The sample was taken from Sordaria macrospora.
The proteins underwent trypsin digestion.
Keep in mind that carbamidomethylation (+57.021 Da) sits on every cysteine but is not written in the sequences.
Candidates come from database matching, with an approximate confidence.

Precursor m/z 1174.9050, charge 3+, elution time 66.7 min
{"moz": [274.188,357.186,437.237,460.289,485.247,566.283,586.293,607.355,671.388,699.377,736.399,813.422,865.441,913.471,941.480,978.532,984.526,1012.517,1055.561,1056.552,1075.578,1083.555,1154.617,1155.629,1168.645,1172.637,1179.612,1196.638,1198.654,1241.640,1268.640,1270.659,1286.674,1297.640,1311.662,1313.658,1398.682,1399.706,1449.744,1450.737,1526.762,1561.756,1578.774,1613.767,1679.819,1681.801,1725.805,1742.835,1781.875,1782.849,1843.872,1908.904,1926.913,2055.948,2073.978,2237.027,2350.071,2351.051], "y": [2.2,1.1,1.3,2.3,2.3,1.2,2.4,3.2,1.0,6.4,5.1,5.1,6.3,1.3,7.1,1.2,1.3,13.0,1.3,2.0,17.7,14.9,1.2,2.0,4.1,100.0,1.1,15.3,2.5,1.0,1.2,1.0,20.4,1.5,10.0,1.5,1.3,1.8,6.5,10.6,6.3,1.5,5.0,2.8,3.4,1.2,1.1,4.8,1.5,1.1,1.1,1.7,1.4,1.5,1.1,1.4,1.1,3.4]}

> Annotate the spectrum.
y(2): 274.188
b(3): 357.186
PPIE internal: 437.237
y(4): 460.289
b(5): 485.247
PPIEE internal: 566.283
b(6): 586.293
y(5): 607.355
a(7): 671.388
b(7): 699.377
y(6): 736.399
b(8): 813.422
y(7): 865.441
b(9): 941.480
y(8): 978.532
a(10): 984.526
b(10): 1012.517
a(11): 1055.561
y(9): 1075.578
b(11): 1083.555
y(10)-H2O: 1154.617
a(12): 1168.645
y(10): 1172.637
b(12)-NH3: 1179.612
b(12): 1196.638
y(11): 1286.674
b(13): 1311.662
b(14): 1398.682
y(12): 1449.744
y(12) 13C: 1450.737
b(15): 1526.762
y(13)-NH3: 1561.756
y(13): 1578.774
b(16): 1613.767
y(14): 1679.819
b(17)-NH3: 1725.805
b(17): 1742.835
b(18): 1843.872
b(19)-H2O: 1926.913
b(20)-H2O: 2055.948
b(20): 2073.978
b(21): 2237.027
b(22): 2351.051

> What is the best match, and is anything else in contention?
REAGATLNQAAIDSQSETTEYNPPIEEFSVVR (near certain, 99%)

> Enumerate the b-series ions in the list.
b3, b5, b6, b7, b8, b9, b10, b11, b12, b13, b14, b15, b16, b17, b18, b20, b21 and b22.